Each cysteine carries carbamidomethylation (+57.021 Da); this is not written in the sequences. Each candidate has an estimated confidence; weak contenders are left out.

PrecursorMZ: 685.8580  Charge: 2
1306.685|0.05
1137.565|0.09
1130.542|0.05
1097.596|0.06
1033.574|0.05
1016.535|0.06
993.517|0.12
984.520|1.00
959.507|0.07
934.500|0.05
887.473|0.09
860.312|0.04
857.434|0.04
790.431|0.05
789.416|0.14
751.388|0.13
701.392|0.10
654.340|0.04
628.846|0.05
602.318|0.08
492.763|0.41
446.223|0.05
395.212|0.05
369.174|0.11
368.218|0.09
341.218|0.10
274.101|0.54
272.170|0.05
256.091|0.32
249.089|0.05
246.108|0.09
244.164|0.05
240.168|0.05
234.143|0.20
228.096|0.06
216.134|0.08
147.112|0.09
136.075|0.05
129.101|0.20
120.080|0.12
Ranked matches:
1. N[Deamidated]GTLPWVRPDSK - 95%
Modified residues: deamidation on N1; Theoretical neutral mass: 1369.6990 Da; Precursor error: +1.8 ppm; Backbone bonds with an ion: 8 of 11; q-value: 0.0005; Taxon: Caenorhabditis elegans
Interpreted peaks: 129.10 -> y1-H2O, 147.11 -> y1, 216.13 -> y2-H2O, 234.14 -> y2, 246.11 -> a3, 256.09 -> b3-H2O, 274.10 -> b3, 369.17 -> b4-H2O, 446.22 -> y4, 492.76 -> y8 2+, 602.32 -> y5, 701.39 -> y6, 751.39 -> PWVRPD internal, 887.47 -> y7, 984.52 -> y8, 1097.60 -> y9, 1137.57 -> b10

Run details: In terms of species, the sample is from Caenorhabditis elegans. Proteins were cut into peptides with trypsin. Precursors were fragmented using HCD; instrument: Orbitrap Exploris 480.